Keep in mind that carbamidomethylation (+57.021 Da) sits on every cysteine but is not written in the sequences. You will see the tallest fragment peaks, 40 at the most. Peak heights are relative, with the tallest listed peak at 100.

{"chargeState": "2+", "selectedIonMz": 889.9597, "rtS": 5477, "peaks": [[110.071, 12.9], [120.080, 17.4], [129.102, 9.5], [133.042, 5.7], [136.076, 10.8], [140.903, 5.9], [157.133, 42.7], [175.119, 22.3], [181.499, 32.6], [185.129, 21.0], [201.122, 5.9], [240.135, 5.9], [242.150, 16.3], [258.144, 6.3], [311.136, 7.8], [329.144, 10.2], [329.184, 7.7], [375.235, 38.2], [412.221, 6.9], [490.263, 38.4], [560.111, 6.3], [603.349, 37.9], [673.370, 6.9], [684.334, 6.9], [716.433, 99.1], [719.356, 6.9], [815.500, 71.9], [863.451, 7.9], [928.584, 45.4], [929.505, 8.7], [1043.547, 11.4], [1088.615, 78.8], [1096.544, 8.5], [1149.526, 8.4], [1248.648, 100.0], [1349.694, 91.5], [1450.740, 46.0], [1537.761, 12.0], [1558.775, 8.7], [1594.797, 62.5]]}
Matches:
1) AIGSTTCCLVLLDSLR 99%
Calculated mass: 1777.9066 Da
Error: -1.0 ppm
Explained intensity: 82%
Backbone bonds with an ion: 13 of 15
Precursor neutral mass: 1777.905 Da
Order taken from the database: A1-I2, S14-L15
Fragment ions: 175.119 y1 +R, 375.235 y3 +SL, 490.263 y4 +D, 603.349 y5 +L, 716.433 y6 +L, 815.500 y7 +V, 928.584 y8 +L, 1088.615 y9 +C, 1248.648 y10 +C, 1349.694 y11 +T, 1450.740 y12 +T, 1537.761 y13 +S, 1594.797 y14 +G, 185.129 b2 +AI, 242.150 b3 +G, 329.184 b4 +S, 412.221 b5-H2O, 157.133 a2, 201.122 internal SL, 240.135 internal IGS-H2O, 258.144 internal IGS, 133.042 imm C(cam)

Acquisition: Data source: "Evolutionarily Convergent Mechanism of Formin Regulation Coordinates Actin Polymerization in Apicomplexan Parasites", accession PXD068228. Sample source (organism): Toxoplasma gondii ME49. The sample: strain: ME49; extract: in-gel tryptic digest. The sample was digested using trypsin. Measured on Orbitrap Eclipse.